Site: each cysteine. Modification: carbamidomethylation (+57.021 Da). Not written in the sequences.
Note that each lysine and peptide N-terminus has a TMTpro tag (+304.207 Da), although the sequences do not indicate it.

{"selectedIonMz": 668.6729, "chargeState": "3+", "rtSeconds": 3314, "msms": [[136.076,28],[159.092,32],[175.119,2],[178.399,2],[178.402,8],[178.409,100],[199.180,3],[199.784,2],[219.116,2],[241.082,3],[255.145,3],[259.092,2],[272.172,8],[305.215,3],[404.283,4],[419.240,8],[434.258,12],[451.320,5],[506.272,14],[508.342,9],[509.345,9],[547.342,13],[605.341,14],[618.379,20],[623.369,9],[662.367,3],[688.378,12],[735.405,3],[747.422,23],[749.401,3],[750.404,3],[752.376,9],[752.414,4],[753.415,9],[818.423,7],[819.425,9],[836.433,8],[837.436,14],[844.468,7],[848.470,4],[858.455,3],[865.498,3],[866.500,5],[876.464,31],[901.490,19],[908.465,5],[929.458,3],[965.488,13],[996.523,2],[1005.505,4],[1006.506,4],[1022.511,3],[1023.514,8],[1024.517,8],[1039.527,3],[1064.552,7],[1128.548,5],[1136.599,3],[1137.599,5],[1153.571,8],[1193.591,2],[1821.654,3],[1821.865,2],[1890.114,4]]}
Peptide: EIAEEYGGVM(ox)VSFPR, high
Mods: oxidation on M10
Calculated monoisotopic mass: 2002.9995 Da
Precursor mass error: -1.3 ppm
Explained intensity: 47%
Bond coverage: 14 of 14
Protein: Vigilin (HDLBP, Q00341)
Observed mass: 2002.997 Da
Residues whose order the peaks leave open: none
Matched peaks: {"Imm-Y": 136.076, "y1": 175.119, "y2-NH3": 255.145, "y2": 272.172, "cleaved tag": 305.215, "y3": 419.240, "b1": 434.258, "y4": 506.272, "b2": 547.342, "y5": 605.341, "b3": 618.379, "y6-CH4SO": 688.378, "b4": 747.422, "y6": 752.376, "y8-CH4SO": 844.468, "a5": 848.470, "b5-H2O": 858.455, "b5": 876.464, "y9-CH4SO": 901.490, "y8": 908.465, "y9": 965.488, "b6": 1039.527, "y10-CH4SO": 1064.552, "y10": 1128.548, "b8": 1153.571, "y11-CH4SO": 1193.591}

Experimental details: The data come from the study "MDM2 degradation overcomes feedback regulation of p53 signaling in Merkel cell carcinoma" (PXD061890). The biological material was derived from Homo sapiens. Digested with trypsin. For these measurements the instrument was Orbitrap Fusion Lumos and fragmentation was done by HCD.